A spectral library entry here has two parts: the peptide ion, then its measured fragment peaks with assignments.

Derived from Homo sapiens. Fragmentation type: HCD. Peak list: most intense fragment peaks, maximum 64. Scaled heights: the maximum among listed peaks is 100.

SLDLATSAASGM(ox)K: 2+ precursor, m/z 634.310
120.081 Th / 2
128.107 Th / 3
129.102 Th / 8 = y(1)-18
130.086 Th / 4 = y(1)-17
136.076 Th / 4
141.102 Th / 2
147.113 Th / 7 = y(1)
173.129 Th / 84 = a(2)
175.119 Th / 1
199.181 Th / 5
201.123 Th / 52 = b(2)
229.118 Th / 15 = internal LD
245.128 Th / 2
287.171 Th / 2 = y(3)-64
294.148 Th / 4 = y(2)
298.140 Th / 6 = b(3)-18
300.156 Th / 5 = internal DLA
316.150 Th / 100 = b(3)
342.167 Th / 4
351.170 Th / 9 = y(3)
368.216 Th / 2
369.178 Th / 10
369.220 Th / 2
373.225 Th / 5
374.204 Th / 10 = y(4)-64
387.188 Th / 7
401.242 Th / 11 = a(4)
411.225 Th / 11 = b(4)-18
429.235 Th / 13 = b(4)
438.200 Th / 18 = y(4)
445.242 Th / 7 = y(5)-64
454.265 Th / 4
455.252 Th / 5
470.230 Th / 1
472.274 Th / 6 = a(5)
482.261 Th / 14 = b(5)-18
500.272 Th / 15 = b(5)
509.240 Th / 18 = y(5)
516.278 Th / 9 = y(6)-64
525.253 Th / 4 = y(11)-18^2
565.298 Th / 4
580.276 Th / 19 = y(6)
583.309 Th / 5 = b(6)-18
601.325 Th / 4 = b(6)
602.314 Th / 1 = precursor-64^2
603.308 Th / 12 = y(7)-64
625.314 Th / 4 = precursor-18^2
667.307 Th / 36 = y(7)
667.412 Th / 1
704.356 Th / 22 = y(8)-64
747.366 Th / 4
750.350 Th / 4 = y(8)-18
757.384 Th / 4
768.355 Th / 70 = y(8)
775.395 Th / 15 = y(9)-64
821.383 Th / 13 = y(9)-18
830.429 Th / 1 = b(9)
839.393 Th / 49 = y(9)
888.491 Th / 3
952.477 Th / 12 = y(10)
1003.505 Th / 7 = y(11)-64
1031.485 Th / 2
1049.487 Th / 4 = y(11)-18
1067.504 Th / 23 = y(11)
Reliability: very high, 99%